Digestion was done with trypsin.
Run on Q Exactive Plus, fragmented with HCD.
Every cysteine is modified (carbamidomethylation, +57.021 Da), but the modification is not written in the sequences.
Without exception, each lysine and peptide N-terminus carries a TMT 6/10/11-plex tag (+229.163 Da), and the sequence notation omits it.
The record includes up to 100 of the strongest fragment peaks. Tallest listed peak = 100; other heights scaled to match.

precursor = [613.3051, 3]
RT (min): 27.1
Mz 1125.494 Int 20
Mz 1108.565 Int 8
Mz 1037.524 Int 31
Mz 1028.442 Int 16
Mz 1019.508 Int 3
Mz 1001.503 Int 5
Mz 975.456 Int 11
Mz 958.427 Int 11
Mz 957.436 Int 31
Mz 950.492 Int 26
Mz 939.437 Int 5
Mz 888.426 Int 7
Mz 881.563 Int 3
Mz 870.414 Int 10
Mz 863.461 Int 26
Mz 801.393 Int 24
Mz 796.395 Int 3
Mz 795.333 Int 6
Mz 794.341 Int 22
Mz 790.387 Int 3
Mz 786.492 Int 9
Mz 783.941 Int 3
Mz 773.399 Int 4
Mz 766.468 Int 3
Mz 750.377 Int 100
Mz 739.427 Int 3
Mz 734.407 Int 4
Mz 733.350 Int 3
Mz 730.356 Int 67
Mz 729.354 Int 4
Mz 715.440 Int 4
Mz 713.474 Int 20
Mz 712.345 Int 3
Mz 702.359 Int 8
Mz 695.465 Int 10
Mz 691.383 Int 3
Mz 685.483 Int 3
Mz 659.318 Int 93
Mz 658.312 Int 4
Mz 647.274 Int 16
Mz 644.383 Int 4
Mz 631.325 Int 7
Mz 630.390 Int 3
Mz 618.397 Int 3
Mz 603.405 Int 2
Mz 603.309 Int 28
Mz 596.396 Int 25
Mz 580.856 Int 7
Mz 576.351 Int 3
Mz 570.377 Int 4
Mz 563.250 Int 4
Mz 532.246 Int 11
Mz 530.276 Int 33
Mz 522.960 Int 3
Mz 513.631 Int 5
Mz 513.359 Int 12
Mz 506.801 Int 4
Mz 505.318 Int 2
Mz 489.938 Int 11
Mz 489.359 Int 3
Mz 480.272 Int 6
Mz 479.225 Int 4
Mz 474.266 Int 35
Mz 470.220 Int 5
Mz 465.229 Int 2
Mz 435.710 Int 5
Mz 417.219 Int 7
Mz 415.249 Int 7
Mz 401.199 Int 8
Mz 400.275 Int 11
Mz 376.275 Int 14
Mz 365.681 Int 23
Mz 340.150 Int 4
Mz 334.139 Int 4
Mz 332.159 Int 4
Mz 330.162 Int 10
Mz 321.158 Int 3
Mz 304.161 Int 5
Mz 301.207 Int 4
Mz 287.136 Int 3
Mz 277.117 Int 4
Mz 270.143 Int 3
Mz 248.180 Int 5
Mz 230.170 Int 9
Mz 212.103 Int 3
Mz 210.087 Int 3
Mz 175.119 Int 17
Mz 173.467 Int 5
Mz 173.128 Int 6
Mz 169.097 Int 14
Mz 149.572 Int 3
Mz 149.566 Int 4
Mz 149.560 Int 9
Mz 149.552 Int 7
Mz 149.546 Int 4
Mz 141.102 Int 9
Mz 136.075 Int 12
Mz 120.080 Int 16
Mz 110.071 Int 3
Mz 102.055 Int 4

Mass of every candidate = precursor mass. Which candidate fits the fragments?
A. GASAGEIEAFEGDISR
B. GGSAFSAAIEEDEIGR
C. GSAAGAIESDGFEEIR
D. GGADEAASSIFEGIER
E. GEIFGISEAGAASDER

Answer: D (GGADEAASSIFEGIER). Matched b and y ions by option: 2 for A, 2 for B, 2 for C, 16 for D and 2 for E.

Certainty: 99%
Assignments: 175.119 is y1, 304.161 is y2, 474.266 is y4, 603.309 is y5, 750.377 is y6, 863.461 is y7, 950.492 is y8, 1037.524 is y9, 1108.565 is y10, 415.249 is b3, 530.276 is b4, 659.318 is b5, 730.356 is b6, 801.393 is b7, 888.426 is b8, 975.456 is b9, 287.136 is y2-NH3, 733.350 is y6-NH3, 1019.508 is y9-H2O, 870.414 is b8-H2O, 631.325 is a5, 702.359 is a6, 773.399 is a7, 277.117 is int. FE, 334.139 is int. FEG, 102.055 is Imm-E, 120.080 is Imm-F, 230.170 is tag ion